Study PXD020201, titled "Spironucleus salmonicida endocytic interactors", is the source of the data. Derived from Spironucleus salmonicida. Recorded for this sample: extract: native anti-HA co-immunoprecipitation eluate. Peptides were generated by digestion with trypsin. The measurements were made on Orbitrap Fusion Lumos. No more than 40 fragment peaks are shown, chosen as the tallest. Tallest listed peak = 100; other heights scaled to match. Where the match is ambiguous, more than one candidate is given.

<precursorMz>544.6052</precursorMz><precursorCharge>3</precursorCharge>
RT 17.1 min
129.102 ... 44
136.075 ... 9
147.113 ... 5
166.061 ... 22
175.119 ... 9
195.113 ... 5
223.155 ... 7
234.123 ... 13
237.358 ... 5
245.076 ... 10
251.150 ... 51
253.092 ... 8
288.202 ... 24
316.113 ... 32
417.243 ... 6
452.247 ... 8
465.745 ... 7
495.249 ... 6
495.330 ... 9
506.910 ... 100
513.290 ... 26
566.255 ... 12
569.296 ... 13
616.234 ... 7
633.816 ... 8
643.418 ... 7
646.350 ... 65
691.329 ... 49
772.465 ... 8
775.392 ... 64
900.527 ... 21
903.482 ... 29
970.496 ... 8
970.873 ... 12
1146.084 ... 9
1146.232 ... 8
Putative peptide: LHDEAYKETQEIR
Conf.: firm, 99%
Bonds covered: 11 of 12
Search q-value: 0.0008
Protein match: Uncharacterized protein (SS50377_12046, V6LTE7)
Residues: 239-251
Measured neutral mass: 1630.794 Da
Labelled peaks: 506.91 y12(3+), 646.35 y5, 775.39 y6, 251.15 b2, 691.33 y11(2+), 316.11 internal DEA, 903.48 y7, 288.20 y2, 569.30 y9(2+), 566.26 b5, 245.08 internal DE, 175.12 y1, 136.08 immonium Y, 452.25 y7(2+), 253.09 internal HD, 633.82 y10(2+), 223.16 a2, 417.24 y3